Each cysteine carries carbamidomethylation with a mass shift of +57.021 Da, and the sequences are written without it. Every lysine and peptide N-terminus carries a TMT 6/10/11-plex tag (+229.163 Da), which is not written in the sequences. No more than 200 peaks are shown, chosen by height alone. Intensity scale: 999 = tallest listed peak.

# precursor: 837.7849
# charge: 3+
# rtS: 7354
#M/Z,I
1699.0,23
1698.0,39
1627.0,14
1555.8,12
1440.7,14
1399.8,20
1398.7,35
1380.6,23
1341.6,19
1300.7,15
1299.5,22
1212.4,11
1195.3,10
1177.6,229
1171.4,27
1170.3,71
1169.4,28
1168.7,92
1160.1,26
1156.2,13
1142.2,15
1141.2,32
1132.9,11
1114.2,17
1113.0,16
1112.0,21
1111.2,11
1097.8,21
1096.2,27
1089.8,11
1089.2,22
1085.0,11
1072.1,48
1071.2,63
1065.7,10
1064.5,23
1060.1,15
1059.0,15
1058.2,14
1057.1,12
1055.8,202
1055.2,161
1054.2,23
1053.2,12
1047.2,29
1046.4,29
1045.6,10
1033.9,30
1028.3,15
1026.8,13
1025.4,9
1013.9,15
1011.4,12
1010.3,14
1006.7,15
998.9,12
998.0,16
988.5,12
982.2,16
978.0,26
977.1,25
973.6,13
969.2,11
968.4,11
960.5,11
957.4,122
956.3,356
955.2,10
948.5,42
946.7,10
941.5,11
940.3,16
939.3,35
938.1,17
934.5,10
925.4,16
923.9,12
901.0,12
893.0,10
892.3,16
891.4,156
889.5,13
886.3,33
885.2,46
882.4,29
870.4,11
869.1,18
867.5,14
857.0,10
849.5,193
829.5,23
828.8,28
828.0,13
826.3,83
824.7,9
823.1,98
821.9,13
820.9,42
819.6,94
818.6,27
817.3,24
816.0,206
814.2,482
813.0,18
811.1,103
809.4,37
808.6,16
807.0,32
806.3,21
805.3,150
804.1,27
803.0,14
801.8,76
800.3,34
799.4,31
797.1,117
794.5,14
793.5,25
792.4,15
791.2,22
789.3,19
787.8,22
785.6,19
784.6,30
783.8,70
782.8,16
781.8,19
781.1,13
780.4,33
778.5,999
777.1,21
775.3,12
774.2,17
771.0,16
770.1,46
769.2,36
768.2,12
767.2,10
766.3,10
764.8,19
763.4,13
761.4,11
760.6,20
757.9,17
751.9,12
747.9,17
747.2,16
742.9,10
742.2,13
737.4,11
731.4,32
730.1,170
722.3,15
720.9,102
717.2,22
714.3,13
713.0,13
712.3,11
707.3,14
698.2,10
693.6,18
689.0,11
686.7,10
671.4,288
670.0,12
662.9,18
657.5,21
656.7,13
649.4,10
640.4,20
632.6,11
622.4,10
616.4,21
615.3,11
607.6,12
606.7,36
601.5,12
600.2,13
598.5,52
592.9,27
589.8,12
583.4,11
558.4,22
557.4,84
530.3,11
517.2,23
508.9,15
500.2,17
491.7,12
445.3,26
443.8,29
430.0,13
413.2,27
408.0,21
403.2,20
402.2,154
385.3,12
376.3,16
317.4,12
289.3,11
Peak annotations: 402.2 y3, 517.2 y4, 717.2 y6, 814.2 y7, 885.2 y8, 956.3 y9, 1170.3 y11, 1299.5 y12, 1398.7 y13, 891.4 y16^2, 1033.9 y19^2, 1097.8 y20^2, 445.3 b2, 730.1 b5, 557.4 b8^2, 606.7 b9^2, 671.4 b10^2, 720.9 b11^2, 778.5 b12^2, 849.5 b14^2, 948.5 b16^2, 1055.8 b18^2, 1112.0 b19^2, 1168.7 b20^2, 797.1 y7-17, 403.2 y3 isotope, 957.4 y9 isotope, 1171.4 y11 isotope, 1300.7 y12 isotope, 1399.8 y13 isotope
Candidates, best first:
  SQLGDRLNVEVDAAPTVDLNR (firm)
Formula: C103[13C]4H180N31[15N]O37 | Theoretical neutral mass: 2510.3292 Da | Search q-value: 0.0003

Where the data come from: The biological source of the sample is Homo sapiens. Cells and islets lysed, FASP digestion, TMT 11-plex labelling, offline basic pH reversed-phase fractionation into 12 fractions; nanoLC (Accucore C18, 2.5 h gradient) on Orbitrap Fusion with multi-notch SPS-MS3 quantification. Conditions of this sample: run type: fraction series; material: hiPSC-derived pancreatic endocrine cells and adult pancreatic islets (mixed in TMT pool); extract: basic pH reversed-phase peptide fraction. Proteins were digested with trypsin. Fragment spectra were generated by CID and measured on Orbitrap Fusion. Fragments were measured at unit resolution, so match them within 0.5 m/z.